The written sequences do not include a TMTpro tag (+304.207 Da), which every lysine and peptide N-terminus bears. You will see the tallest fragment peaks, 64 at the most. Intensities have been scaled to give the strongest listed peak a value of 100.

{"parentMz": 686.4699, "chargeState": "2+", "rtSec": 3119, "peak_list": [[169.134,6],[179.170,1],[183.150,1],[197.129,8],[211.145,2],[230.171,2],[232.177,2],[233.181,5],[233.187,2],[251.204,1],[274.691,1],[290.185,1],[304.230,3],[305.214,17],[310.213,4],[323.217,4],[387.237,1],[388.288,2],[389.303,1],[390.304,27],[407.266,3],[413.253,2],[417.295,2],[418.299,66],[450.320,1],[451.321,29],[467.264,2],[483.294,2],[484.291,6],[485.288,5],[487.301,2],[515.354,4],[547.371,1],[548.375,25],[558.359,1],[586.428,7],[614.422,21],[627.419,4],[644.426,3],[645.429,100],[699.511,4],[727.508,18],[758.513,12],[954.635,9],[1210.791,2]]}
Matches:
- LPVLPPK (confidence 99%)
PTMs: only the fixed ones
Calculated mass: 1370.9147 Da
Precursor mass error: +7.7 ppm
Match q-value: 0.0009
Protein match: Mimecan (Ogn, Q62000)
Species: Mus musculus
Residues whose order the peaks leave open: none
Marked peaks: 451.321 -> y1; 548.375 -> y2; 645.429 -> y3; 758.513 -> y4; 954.635 -> y6; 418.299 -> b1; 515.354 -> b2; 614.422 -> b3; 727.508 -> b4; 627.419 -> y3-H2O; 390.304 -> a1; 586.428 -> a3; 699.511 -> a4; 169.134 -> int. PV-CO; 183.150 -> int. LP-CO; 197.129 -> int. PV; 211.145 -> int. LP; 310.213 -> int. PVL; 407.266 -> int. PVLP; 305.214 -> tag ion

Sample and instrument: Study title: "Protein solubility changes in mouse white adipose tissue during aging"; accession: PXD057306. The biological material was derived from Mus musculus. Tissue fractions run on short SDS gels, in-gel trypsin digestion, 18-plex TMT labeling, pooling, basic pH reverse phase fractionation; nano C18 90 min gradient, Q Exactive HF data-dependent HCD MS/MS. Peptides were generated by digestion with trypsin. The measurements used Q Exactive HF as the mass spectrometer and HCD for fragmentation.